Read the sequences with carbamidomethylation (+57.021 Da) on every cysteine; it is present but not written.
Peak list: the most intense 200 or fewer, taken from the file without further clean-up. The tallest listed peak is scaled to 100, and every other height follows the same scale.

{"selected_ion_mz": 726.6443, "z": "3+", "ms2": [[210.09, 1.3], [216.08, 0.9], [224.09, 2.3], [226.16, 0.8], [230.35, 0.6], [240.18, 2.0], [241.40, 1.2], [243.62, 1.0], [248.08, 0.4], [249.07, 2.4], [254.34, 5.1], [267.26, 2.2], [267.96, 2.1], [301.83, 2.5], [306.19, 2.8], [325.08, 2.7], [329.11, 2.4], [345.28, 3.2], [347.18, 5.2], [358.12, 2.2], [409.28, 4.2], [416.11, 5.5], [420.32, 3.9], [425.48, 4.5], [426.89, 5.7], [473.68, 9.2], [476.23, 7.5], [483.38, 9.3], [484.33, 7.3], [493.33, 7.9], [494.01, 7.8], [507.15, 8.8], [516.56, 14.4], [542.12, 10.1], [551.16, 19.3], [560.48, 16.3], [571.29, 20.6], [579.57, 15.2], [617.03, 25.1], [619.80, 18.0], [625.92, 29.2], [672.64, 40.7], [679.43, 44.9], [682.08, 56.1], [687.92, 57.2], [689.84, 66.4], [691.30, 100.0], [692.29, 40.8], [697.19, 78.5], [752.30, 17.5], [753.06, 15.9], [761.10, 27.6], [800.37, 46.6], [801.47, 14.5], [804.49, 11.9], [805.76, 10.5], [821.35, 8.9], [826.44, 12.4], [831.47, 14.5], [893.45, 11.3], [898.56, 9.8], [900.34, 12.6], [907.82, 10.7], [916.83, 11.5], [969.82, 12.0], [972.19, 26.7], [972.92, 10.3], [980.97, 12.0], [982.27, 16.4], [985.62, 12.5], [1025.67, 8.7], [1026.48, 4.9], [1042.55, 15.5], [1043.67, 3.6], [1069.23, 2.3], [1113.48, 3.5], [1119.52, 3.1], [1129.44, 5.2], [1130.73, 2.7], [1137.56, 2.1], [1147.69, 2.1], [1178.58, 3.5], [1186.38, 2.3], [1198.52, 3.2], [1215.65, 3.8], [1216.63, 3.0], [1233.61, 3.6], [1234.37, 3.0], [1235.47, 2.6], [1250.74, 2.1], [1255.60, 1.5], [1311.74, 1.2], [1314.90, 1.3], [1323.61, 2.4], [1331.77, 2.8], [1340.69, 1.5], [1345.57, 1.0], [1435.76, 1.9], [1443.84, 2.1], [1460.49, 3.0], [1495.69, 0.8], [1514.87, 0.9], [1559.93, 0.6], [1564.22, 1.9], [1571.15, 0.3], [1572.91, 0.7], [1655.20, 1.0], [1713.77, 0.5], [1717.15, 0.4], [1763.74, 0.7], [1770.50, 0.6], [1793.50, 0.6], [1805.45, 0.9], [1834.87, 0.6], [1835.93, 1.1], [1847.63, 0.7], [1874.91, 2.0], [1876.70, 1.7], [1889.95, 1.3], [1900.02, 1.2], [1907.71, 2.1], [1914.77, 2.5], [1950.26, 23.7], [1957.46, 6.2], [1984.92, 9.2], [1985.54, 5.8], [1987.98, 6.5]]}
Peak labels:
347.18  y3
571.29  y5
800.37  y8
985.62  y10
1042.55  y11
1129.44  y12
982.27  y20++
1025.67  y21++
1250.74  b13
625.92  b13++
689.84  b14++
761.10  b16++
804.49  b17++
916.83  b19++
980.97  b20++
697.19  b21+++
329.11  y3-H2O
1198.52  y13-H2O
831.47  b8-NH3
1119.52  b11-NH3
1233.61  b13-NH3
617.03  b13-H2O++
972.19  b20-H2O++
691.30  a7 or b21-H2O+++
752.30  b16-NH3++ or b16-H2O++
907.82  b19-H2O++ or b19-NH3++
801.47  y8 isotope
1043.67  y11 isotope
Candidate: QSGTHHAENSSGGQAASSHEQA (confidence 99%)
Modifications: none; Chemical formula: C84H128N32O37; Calculated mass: 2176.9118 Da; Mass error: -0.3 ppm; Matched intensity: 47%; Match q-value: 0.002; Peptide ends: one end was not made by the enzyme; Order taken from the database: G3-S10, S18-H19

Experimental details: Proteolytic enzyme: trypsin. Measurements were performed with LTQ Orbitrap Velos as the instrument. Fragment masses are of low resolution, good to about 0.5 m/z.